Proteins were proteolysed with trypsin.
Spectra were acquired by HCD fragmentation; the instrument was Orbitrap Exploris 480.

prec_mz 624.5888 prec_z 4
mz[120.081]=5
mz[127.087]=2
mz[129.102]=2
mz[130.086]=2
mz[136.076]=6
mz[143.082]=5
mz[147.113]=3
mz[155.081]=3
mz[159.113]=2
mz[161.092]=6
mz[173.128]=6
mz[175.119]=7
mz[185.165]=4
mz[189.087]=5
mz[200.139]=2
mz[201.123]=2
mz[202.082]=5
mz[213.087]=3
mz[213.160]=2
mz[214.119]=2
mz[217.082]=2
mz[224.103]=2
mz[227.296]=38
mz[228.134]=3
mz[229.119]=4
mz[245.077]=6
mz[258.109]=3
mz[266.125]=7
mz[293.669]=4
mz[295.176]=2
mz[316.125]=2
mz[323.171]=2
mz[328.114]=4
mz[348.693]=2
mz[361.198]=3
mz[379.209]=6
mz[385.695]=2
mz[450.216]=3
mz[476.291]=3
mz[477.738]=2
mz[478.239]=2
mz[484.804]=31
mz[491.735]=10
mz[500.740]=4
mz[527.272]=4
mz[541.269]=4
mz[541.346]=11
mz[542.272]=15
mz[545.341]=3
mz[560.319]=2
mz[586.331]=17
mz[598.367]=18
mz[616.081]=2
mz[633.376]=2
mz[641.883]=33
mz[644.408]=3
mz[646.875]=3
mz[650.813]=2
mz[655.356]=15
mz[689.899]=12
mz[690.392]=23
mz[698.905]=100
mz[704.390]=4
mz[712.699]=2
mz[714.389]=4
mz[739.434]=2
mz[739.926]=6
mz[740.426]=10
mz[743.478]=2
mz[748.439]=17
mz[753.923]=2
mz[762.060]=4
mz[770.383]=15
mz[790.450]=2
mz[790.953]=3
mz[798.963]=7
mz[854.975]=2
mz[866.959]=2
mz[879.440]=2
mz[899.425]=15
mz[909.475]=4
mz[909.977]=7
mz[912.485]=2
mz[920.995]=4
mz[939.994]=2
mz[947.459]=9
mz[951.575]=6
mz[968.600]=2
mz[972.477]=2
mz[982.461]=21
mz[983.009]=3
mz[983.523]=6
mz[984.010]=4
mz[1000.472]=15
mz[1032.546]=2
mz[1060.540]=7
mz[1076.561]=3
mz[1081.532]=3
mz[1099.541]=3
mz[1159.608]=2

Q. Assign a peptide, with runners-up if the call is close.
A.
- HQLYIDETVNSNIPTNLRVLR, probability 99%

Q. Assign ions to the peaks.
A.
136.08	imm(Y)
173.13	internal-TV-CO
175.12	y1
185.17	internal-VL-CO
200.14	internal-NI-CO
201.12	internal-TV
202.08	internal-NS
213.16	internal-VL
214.12	internal-VN
217.08	internal-DE-CO
228.13	internal-NI
229.12	internal-ID
245.08	internal-DE
266.13	b2
316.13	internal-NSN
361.20	b3-H2O
379.21	b3
385.70	b6 2+
450.22	b7 2+
476.29	y8-NH3 2+
484.80	y8 2+
491.74	b8-H2O 2+
500.74	b8 2+
541.27	b9-H2O 2+
541.35	y9 2+
542.27	b4
598.37	y10 2+
633.38	y11-NH3 2+
641.88	y11 2+
650.81	b11 2+
655.36	b5
689.90	y12-H2O 2+
690.39	y12-NH3 2+
698.91	y12 2+
739.43	y13-H2O 2+
739.93	y13-NH3 2+
740.43	y13-NH3 2+ isotope
748.44	y13 2+
770.38	b6
790.45	y14-NH3 2+
790.95	y14-NH3 2+ isotope
798.96	y14 2+
854.98	y15-NH3 2+
899.43	b7
912.49	y16-NH3 2+
921.00	y16 2+
951.58	y8-NH3
968.60	y8
972.48	a8
982.46	b8-H2O
1000.47	b8
1081.53	b9-H2O
1099.54	b9

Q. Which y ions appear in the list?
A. y1, y8, y9, y10, y11, y12, y13, y14 and y16.

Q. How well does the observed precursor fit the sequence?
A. A theoretical m/z of 624.5896 puts the error at -1.3 ppm.